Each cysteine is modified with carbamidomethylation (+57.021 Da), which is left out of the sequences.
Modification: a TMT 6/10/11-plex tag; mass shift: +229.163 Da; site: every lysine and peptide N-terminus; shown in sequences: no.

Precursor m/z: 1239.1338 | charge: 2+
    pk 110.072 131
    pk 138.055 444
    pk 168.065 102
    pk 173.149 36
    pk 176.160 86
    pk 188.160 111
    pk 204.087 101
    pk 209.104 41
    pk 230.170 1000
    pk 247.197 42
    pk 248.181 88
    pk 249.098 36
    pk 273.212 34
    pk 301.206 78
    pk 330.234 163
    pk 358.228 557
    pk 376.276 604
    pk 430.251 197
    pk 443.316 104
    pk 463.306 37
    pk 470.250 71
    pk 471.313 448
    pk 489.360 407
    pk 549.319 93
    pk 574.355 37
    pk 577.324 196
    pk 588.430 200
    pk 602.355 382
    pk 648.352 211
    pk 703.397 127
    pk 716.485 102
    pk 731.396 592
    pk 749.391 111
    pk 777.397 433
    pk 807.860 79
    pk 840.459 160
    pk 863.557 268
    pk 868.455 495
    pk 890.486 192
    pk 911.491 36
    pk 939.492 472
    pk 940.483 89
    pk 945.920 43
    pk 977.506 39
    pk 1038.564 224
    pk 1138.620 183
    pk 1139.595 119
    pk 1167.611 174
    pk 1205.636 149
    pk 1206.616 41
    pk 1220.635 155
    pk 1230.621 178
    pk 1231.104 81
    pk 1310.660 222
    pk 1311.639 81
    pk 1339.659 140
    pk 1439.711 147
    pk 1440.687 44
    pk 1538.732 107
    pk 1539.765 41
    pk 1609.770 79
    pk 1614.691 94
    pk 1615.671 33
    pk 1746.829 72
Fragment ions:
376.28  y1 +K
489.36  y2 +L
588.43  y3 +V
716.49  y4 +Q
863.56  y5 +F
1138.62  y7 +CD
1310.66  y9 +GD
1439.71  y10 +E
358.23  b1 +Q
471.31  b2 +L
602.36  b3 +M
731.40  b4 +E
868.46  b5 +H
939.49  b6 +A
1038.56  b7 +V
1167.61  b8 +E
1339.66  b10 +GD
807.86  b12^2+ +CD
1206.62  b9-H2O
330.23  a1
443.32  a2
574.36  a3
703.40  a4
840.46  a5
911.49  a6
1230.62  p-NH3^2+
209.10  HA internal
110.07  imm(H)
230.17  cleaved tag
Assignment: QLMEHAVEGDCDFQVLK
Probability correct: 99%
PTMs: only the fixed ones | Theoretical neutral mass: 2476.2496 Da | Cleavages seen: 14 of 16 | From protein: Alpha-2-HS-glycoprotein (AHSG, A0ABI7YYG7) | Protein positions: 104-120 | Precursor neutral mass: 2476.253 Da | Order taken from the database: G9-D10, C11-D12

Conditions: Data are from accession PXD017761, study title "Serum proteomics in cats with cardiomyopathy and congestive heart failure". Species of origin: Felis catus. Sample conditions: material: serum. Enzymatic digestion was performed using trypsin. Instrument for these spectra: Q Exactive.